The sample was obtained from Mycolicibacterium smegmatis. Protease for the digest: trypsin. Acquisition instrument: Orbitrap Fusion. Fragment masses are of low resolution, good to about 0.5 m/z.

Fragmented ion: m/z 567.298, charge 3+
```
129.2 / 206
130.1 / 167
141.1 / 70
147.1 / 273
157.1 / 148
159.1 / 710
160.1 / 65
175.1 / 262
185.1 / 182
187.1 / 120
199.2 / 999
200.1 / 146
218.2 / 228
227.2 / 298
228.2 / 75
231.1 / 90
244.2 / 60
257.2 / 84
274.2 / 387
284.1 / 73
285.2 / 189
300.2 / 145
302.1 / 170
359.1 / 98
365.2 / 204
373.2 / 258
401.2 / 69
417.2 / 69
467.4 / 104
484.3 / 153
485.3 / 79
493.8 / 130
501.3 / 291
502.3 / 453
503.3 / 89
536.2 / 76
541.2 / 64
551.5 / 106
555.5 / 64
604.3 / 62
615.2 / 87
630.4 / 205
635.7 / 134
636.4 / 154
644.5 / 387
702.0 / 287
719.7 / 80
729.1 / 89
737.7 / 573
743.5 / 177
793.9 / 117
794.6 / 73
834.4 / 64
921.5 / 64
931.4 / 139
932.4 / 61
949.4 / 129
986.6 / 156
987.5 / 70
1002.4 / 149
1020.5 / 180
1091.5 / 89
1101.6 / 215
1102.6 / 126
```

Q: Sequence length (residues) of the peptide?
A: 14 residues long.

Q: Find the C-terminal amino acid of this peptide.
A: Lysine (K)

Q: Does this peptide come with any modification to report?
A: No, nothing to report.

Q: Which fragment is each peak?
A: 129.2: y(1)-H2O | 147.1: y(1) | 159.1: immonium W | 199.2: a(2) | 218.2: y(2) | 227.2: b(2) | 365.2: y(3) | 484.3: y(4)-H2O | 493.8: y(8) 2+ | 502.3: y(4) | 503.3: y(4) isotope | 551.5: y(9) 2+ | 630.4: y(5) | 644.5: y(10) 2+ | 702.0: y(11) 2+ | 737.7: y(12) 2+ | 743.5: y(6) | 793.9: y(13) 2+ | 986.6: y(8) | 987.5: y(8) isotope | 1101.6: y(9) | 1102.6: y(9) isotope

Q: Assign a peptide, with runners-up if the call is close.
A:
* ILADWDNELKHFAK: confident

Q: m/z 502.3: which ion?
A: m/z 502.3 is y(4): the last 4 residues (HFAK), charge 1+.